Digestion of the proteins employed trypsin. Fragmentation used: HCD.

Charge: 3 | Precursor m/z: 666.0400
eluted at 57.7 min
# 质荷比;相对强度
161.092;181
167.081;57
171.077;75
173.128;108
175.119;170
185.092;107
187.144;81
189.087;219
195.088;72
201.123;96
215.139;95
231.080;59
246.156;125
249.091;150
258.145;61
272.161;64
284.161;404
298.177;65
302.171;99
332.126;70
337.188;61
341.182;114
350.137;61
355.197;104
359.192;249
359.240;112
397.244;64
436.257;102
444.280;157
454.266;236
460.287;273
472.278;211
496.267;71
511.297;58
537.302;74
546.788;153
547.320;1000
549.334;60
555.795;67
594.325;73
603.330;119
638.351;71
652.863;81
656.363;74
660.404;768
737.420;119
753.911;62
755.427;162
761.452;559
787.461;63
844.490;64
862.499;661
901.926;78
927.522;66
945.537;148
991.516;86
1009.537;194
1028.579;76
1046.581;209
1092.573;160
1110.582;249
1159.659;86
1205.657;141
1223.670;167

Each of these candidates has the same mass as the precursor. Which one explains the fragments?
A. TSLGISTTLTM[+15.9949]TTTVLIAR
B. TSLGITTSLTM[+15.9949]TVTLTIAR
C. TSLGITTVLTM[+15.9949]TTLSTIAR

C.

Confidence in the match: 99%
Peak identities:
* 161.092 = a(2)
* 171.077 = b(2)-18
* 173.128 = internal SL-28
* 175.119 = y(1)
* 187.144 = internal IT-28
* 189.087 = b(2)
* 201.123 = internal SL
* 215.139 = internal IT
* 231.080 = internal TM[+15.9949]-18
* 246.156 = y(2)
* 249.091 = internal TM[+15.9949]
* 258.145 = internal SLG
* 272.161 = internal GIT
* 284.161 = b(3)-18
* 302.171 = b(3)
* 332.126 = internal TM[+15.9949]T-18
* 341.182 = b(4)-18
* 350.137 = internal TM[+15.9949]T
* 359.192 = b(4)
* 359.240 = y(3)
* 444.280 = a(5)
* 454.266 = b(5)-18
* 460.287 = y(4)
* 472.278 = b(5)
* 496.267 = y(9)-18^2
* 546.788 = y(10)-18^2
* 547.320 = y(5)
* 555.795 = y(10)^2
* 603.330 = y(11)-18^2
* 652.863 = y(12)-18^2
* 656.363 = b(7)-18
* 660.404 = y(6)
* 753.911 = y(14)-18^2
* 755.427 = b(8)-18
* 761.452 = y(7)
* 844.490 = y(8)-18
* 862.499 = y(8)
* 945.537 = y(9)-64
* 991.516 = y(9)-18
* 1009.537 = y(9)
* 1046.581 = y(10)-64
* 1092.573 = y(10)-18
* 1110.582 = y(10)
* 1205.657 = y(11)-18
* 1223.670 = y(11)